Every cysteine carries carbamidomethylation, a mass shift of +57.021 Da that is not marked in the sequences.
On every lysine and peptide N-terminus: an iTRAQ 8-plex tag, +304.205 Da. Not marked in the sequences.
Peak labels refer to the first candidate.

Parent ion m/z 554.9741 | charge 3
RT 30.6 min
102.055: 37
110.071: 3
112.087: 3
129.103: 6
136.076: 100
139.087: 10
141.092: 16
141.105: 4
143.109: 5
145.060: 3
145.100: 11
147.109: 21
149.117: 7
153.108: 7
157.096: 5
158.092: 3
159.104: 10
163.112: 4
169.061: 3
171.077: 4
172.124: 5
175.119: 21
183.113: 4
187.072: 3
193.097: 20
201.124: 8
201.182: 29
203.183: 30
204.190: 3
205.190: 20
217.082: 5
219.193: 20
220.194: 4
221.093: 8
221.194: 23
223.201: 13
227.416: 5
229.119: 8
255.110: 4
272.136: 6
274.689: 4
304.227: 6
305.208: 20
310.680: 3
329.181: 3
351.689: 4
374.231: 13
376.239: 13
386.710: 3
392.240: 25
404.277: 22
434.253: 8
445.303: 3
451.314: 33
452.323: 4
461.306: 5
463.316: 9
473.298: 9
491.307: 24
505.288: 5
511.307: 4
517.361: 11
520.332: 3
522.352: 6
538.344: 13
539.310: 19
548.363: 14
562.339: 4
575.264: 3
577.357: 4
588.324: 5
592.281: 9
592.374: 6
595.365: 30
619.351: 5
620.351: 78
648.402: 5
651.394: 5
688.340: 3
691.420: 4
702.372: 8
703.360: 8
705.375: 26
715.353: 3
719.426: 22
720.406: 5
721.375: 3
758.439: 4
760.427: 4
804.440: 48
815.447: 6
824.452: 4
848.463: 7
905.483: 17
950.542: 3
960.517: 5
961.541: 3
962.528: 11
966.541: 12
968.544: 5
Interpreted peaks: 451.31 y1; 538.34 y2; 595.37 y3; 758.44 y4; 815.45 y5; 392.24 b1; 491.31 b2; 620.35 b3; 719.43 b4; 848.46 b5; 905.48 b6; 520.33 y2-18; 577.36 y3-18; 473.30 b2-18; 463.32 a2; 691.42 a4; 102.06 E immonium; 136.08 Y immonium; 305.21 whole tag
Match: SVEVEGYGSK
Confidence: 99%
PTMs: only the fixed ones
Calculated mass: 1661.9086 Da
Error: -4.9 ppm
Bond coverage: 9 of 9
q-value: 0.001
Precursor neutral mass: 1661.900 Da

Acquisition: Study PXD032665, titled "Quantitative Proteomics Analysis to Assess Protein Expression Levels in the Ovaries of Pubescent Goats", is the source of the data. The sample was obtained from Capra hircus. Sample conditions: strain: Anhui white goat; material: ovary; itraq mix: prepubertal and pubertal ovaries. The proteins were cleaved with trypsin. Tandem mass spectra were obtained on Q Exactive HF.